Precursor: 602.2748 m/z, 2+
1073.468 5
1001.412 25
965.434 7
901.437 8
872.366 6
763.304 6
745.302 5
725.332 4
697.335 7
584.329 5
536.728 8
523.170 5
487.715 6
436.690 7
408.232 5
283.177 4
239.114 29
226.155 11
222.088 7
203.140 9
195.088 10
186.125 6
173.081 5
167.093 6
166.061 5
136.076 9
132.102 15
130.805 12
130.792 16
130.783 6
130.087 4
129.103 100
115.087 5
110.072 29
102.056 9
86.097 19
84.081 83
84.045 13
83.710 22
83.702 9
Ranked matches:
* THDRNTM[+15.9949]EAL 99%
Molecular formula: C47H78N16O19S; Error: +0.1 ppm; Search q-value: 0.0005; From protein: Thymidine kinase, cytosolic (TK1, P04183); Location: 67-76; Taxon: Homo sapiens
Ion assignments: 84.045 (immonium E-H2O), 86.097 (immonium L/I), 102.056 (immonium E), 110.072 (immonium H), 132.102 (y1), 203.140 (y2), 239.114 (b2), 436.690 (b7++), 536.728 (b9++), 697.335 (a6), 725.332 (b6), 872.366 (b7), 901.437 (y8-CH4SO), 965.434 (y8), 1001.412 (b8)

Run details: Species sampled: Homo sapiens. The sample: material: leukemic blasts; clinical group: acute myeloid leukemia; extract: MHC class I peptides. There was no protease digestion in this experiment. Spectra were acquired on Q Exactive HF.